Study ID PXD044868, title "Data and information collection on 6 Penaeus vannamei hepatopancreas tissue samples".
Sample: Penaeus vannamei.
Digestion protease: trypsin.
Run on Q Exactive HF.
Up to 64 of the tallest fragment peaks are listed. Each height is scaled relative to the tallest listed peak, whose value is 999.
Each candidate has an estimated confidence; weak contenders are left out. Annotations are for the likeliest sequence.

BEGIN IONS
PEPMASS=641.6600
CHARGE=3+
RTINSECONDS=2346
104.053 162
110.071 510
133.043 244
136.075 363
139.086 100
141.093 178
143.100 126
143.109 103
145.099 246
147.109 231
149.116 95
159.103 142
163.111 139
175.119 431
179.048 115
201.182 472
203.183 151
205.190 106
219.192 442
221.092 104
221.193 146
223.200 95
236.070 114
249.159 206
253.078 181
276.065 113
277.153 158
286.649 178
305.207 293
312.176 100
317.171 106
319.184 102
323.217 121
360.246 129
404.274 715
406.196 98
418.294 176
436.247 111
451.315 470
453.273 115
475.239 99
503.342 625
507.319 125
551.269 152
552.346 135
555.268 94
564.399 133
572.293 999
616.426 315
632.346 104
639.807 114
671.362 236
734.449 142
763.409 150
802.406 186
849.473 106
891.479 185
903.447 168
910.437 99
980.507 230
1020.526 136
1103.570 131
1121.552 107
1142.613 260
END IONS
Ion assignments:
y1	175.119
y2	312.176
y3	475.239
y4	572.293
y4²⁺	286.649
y5	671.362
y6	802.406
y7	903.447
b1	404.274
b2	503.342
b3	616.426
b5	891.479
b6	1020.526
y4-NH3	555.268
b7-H2O	1103.570
internal C[Carbamidomethyl]D	276.065
imm M	104.053
imm H	110.071
imm C(cam)	133.043
imm Y	136.075
Likeliest peptide: [iTRAQ8plex]-VVLC[Carbamidomethyl]DETMVPYHR, probability 0.99
Chemical formula: C77[13C]7H135N22[15N]O24S2
Monoisotopic mass: 1921.9697 Da
Precursor mass error: -6.0 ppm
Intensity explained: 45%
Bonds covered: 11 of 12
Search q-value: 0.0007
Species: Penaeus vannamei
Observed mass: 1921.958 Da